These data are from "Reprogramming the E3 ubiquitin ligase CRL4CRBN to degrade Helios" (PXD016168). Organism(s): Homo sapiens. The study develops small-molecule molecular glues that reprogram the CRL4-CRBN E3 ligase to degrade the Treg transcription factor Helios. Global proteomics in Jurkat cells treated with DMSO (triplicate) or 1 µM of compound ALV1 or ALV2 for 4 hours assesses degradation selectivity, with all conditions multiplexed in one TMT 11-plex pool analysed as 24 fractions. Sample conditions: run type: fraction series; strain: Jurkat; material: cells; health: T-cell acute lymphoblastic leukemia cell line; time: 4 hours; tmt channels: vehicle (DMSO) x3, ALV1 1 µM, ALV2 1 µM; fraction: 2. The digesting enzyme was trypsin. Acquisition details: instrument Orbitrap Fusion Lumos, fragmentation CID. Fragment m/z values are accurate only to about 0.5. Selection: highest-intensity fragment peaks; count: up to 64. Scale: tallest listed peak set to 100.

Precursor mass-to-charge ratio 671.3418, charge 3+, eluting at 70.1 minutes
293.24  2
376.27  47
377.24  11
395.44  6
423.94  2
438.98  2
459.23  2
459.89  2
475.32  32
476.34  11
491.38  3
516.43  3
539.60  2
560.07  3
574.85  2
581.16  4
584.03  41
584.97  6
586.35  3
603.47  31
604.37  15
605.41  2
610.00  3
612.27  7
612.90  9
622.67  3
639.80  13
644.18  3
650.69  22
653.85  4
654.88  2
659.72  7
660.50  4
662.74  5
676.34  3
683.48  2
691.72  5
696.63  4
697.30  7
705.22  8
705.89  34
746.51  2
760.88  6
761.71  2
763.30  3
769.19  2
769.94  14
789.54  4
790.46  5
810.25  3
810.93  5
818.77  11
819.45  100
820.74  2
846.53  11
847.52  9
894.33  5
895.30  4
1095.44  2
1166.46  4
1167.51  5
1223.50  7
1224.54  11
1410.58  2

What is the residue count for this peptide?
Its length is 14 residues.

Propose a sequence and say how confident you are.
* [TMT6plex]-TNC[Carbamidomethyl]ASMSNAGWQVK[TMT6plex]	0.99

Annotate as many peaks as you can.
376.27 → y1
377.24 → y1 M+1
459.23 → y6++
475.32 → y2
476.34 → y2 M+1
491.38 → b7++
516.43 → y7++
574.85 → b9-H2O++
584.03 → b9++
586.35 → y3-NH3
603.47 → y3
604.37 → y3 M+1
612.27 → b10++
676.34 → b4
705.22 → b11++
763.30 → b5
789.54 → y4
818.77 → b13++
846.53 → y5
894.33 → b6
1095.44 → b8
1166.46 → b9
1223.50 → b10